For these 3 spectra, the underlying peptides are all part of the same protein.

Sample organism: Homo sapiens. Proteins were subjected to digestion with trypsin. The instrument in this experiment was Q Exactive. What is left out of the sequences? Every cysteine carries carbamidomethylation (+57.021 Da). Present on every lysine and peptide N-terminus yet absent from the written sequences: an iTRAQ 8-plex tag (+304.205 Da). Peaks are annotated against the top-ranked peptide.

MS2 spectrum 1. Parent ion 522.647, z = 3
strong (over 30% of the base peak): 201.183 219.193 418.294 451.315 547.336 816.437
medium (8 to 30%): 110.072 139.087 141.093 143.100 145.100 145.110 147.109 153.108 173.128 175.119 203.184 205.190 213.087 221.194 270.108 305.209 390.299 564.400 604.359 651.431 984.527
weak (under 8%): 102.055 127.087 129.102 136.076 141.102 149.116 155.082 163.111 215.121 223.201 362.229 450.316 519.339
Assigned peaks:
102.055  immonium E
127.087  GP-CO internal
155.082  GP internal
213.087  PD internal
270.108  GPD internal
305.209  cleaved tag
390.299  a1
418.294  b1
451.315  y1
519.339  a2
547.336  b2
564.400  y2
604.359  b3
651.431  y3
816.437  b5
984.527  b7-H2O
Possible identities:
  LEGPDVSLK: 99%

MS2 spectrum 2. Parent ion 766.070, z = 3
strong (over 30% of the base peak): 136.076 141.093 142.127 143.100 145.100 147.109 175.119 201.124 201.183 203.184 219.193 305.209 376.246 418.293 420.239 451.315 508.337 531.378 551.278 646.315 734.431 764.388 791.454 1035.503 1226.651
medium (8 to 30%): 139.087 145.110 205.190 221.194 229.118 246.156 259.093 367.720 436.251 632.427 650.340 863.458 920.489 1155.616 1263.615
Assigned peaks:
246.156  y2-NH3 2+
305.209  cleaved tag
367.720  y4 2+
436.251  b1
451.315  y1
508.337  y2
551.278  b2
650.340  b3
734.431  y4
764.388  b4
791.454  y5
863.458  b5
1035.503  b7
1263.615  b9
Possible identities:
  MDVNVGDIDIEGPEGK: 99%

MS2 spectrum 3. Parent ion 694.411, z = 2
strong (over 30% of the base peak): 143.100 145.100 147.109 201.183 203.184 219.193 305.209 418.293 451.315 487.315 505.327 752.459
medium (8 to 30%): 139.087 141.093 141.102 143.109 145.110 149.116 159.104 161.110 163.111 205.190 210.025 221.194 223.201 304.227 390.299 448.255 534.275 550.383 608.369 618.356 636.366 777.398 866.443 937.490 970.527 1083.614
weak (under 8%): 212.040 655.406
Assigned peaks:
305.209  cleaved tag
390.299  a1
418.293  b1
451.315  y1
487.315  b2-H2O
505.327  b2
608.369  a3
618.356  b3-H2O
636.366  b3
655.406  y3
752.459  y4
970.527  y6
Possible identities:
  ISMPGFK: 98%

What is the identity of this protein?
Neuroblast differentiation-associated protein AHNAK (AHNAK, Q09666).